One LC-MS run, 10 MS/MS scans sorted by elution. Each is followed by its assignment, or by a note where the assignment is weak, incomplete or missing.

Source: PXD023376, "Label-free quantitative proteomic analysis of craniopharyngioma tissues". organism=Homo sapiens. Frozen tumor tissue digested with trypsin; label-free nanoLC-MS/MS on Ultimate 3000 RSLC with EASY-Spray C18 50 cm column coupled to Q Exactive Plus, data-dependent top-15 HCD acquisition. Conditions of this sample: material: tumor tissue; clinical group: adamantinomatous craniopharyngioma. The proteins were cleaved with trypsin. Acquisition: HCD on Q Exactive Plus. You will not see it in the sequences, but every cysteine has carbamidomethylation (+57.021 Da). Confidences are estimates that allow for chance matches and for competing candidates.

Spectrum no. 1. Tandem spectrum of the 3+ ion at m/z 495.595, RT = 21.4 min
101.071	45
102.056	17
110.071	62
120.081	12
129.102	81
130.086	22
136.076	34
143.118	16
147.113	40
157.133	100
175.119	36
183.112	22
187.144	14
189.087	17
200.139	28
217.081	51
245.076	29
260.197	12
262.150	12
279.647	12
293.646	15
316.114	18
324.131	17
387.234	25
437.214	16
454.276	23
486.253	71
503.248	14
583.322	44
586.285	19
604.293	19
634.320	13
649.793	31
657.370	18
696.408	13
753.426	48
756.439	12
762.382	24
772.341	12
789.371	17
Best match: KETSGTQGIEGHLK
Estimated confidence: 99%
Peak labels: 101.071 imm Q; 102.056 imm E; 110.071 imm H; 129.102 y1-H2O; 130.086 y1-NH3; 147.113 y1; 260.197 y2; 293.646 b6-H2O^2; 324.131 internal EGH; 437.214 internal IEGH; 454.276 y4; 503.248 b5; 583.322 y5; 586.285 b6-H2O; 604.293 b6; 696.408 y6; 753.426 y7; 772.341 b8-NH3; 789.371 b8

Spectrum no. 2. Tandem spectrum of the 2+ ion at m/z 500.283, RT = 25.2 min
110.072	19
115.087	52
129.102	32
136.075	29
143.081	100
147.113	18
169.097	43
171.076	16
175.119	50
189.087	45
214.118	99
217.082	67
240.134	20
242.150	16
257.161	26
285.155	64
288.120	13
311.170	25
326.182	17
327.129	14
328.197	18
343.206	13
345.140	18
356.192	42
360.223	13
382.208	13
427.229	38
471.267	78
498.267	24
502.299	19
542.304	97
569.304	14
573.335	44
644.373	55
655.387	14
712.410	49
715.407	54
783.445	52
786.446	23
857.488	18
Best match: KSEIAAGPAR
Estimated confidence: 99%
Peak labels: 175.119 y1; 326.182 y3-NH3; 328.197 y7^2; 343.206 y3; 427.229 y9-H2O^2; 471.267 y5; 542.304 y6; 655.387 y7

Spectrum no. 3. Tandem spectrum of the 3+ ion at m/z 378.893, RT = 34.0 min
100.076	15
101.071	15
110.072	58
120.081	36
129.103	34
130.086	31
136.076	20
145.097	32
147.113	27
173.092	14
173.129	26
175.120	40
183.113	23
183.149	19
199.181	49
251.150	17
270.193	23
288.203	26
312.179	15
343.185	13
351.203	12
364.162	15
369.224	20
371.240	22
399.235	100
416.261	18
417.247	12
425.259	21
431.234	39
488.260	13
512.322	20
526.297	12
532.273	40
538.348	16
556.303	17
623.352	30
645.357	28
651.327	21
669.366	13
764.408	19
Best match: RLELPEHLK
Estimated confidence: 99%
Peak labels: 110.072 imm H; 129.103 y1-H2O; 130.086 y1-NH3; 147.113 y1; 270.193 b2; 312.179 y5^2; 364.162 internal PEH; 371.240 a3; 399.235 b3; 512.322 b4; 526.297 y4; 623.352 y5

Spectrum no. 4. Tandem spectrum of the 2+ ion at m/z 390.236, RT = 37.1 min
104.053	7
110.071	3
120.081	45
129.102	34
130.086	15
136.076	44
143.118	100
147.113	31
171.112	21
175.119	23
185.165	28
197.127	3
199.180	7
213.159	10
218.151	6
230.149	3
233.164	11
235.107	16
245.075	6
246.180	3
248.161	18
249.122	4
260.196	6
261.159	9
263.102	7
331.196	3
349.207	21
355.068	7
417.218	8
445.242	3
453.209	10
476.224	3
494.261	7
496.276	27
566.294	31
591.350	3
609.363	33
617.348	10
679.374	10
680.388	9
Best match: AVIFTTK
Estimated confidence: 99%
Peak labels: 120.081 imm F; 129.102 y1-H2O; 130.086 y1-NH3; 143.118 a2; 147.113 y1; 171.112 b2; 185.165 internal VI-CO; 213.159 internal VI; 230.149 y2-H2O; 233.164 internal IF-CO; 248.161 y2; 249.122 internal FT; 261.159 internal IF; 331.196 y3-H2O; 349.207 y3; 496.276 y4; 591.350 y5-H2O; 609.363 y5

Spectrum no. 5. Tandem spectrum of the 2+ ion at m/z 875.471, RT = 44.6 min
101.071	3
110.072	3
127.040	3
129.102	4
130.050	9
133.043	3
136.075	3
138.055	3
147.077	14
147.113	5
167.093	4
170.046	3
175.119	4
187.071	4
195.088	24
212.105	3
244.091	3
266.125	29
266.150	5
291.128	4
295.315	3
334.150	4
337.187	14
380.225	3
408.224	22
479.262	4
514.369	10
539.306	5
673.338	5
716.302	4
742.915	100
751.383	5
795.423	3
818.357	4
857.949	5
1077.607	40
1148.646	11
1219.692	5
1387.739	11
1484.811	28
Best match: GHAPPAAAPGPAPLSSPVR
Estimated confidence: 90%
Peak labels: 110.072 imm H; 167.093 a2; 175.119 y1; 195.088 b2; 266.125 b3; 266.150 internal APP; 337.187 internal APPA; 408.224 internal PPAAA; 539.306 y11^2; 673.338 b8; 742.915 y16^2; 1077.607 y11; 1148.646 y12; 1484.811 y16

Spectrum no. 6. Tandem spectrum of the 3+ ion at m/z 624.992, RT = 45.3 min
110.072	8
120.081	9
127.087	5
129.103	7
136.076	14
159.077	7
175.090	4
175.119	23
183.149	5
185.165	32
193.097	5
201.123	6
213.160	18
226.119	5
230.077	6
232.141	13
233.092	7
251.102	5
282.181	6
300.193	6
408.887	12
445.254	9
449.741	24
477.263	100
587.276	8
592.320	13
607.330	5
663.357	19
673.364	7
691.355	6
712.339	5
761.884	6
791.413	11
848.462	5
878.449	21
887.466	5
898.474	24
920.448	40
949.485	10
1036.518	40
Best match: GYIVTDRDPLRPEEGR
Estimated confidence: 90%
Peak labels: 136.076 imm Y; 175.119 y1; 193.097 a2; 232.141 y2; 477.263 y8^2; 587.276 y5; 761.884 y13-NH3^2; 920.448 b8

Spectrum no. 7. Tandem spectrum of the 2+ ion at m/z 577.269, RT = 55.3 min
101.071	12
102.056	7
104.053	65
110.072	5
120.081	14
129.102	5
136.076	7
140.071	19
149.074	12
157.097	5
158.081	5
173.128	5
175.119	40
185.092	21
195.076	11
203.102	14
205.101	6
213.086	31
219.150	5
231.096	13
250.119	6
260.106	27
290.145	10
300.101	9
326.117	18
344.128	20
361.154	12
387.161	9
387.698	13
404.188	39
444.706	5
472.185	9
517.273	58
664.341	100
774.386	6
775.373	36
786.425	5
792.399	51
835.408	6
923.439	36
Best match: ETMQFLNDR
Estimated confidence: 99%
Peak labels: 101.071 imm Q; 102.056 a1; 104.053 imm M; 120.081 imm F; 175.119 y1; 203.102 a2; 213.086 b2-H2O; 231.096 b2; 260.106 internal MQ; 290.145 y2; 344.128 b3-H2O; 361.154 internal TMQ; 387.161 y3-NH3; 387.698 y6-H2O^2; 404.188 y3; 472.185 b4-H2O; 517.273 y4; 664.341 y5; 774.386 y6-H2O; 775.373 y6-NH3; 792.399 y6; 923.439 y7

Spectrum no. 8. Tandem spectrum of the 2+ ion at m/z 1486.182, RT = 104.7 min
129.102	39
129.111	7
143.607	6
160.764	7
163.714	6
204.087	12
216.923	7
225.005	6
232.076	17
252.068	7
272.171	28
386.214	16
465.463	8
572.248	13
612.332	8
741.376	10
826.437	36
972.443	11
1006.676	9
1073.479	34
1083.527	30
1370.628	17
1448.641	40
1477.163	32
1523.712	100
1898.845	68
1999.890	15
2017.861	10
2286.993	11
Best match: ACKPDLSAETPMFPGNGDEQPLTENPR
Estimated confidence: 90%
Peak labels: 232.076 b2; 272.171 y2; 386.214 y3; 572.248 b5; 826.437 y7; 972.443 b9; 1073.479 b10; 1083.527 y9; 1370.628 y25^2; 1448.641 b13; 1477.163 prec-H2O^2; 1523.712 y14; 1898.845 y17; 1999.890 y18; 2017.861 b19; 2286.993 y21

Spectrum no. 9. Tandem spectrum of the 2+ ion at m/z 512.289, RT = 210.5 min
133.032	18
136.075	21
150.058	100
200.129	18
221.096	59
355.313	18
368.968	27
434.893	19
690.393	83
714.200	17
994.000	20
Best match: PVHSRGDKK
Estimated confidence: 60%
Peak labels: 690.393 y6

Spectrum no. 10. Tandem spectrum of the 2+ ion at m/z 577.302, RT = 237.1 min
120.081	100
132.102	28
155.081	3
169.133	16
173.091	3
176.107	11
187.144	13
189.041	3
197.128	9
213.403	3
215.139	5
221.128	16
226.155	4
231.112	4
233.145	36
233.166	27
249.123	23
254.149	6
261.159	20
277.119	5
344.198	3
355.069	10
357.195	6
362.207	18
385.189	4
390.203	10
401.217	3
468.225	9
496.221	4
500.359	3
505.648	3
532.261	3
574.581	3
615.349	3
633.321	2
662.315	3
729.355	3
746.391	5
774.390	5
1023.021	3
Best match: IFEMGPVFTL
Estimated confidence: 99%
Peak labels: 120.081 imm F; 132.102 y1; 155.081 internal GP; 169.133 internal PV-CO; 197.128 internal PV; 215.139 y2-H2O; 221.128 internal FT-CO; 231.112 internal FT-H2O; 233.145 y2; 233.166 a2; 249.123 internal FT; 254.149 internal GPV; 261.159 b2; 277.119 internal FE; 344.198 internal PVF; 362.207 a3; 385.189 internal MGPV; 390.203 b3; 401.217 internal GPVF; 615.349 y6-H2O; 746.391 y7-H2O; 774.390 b7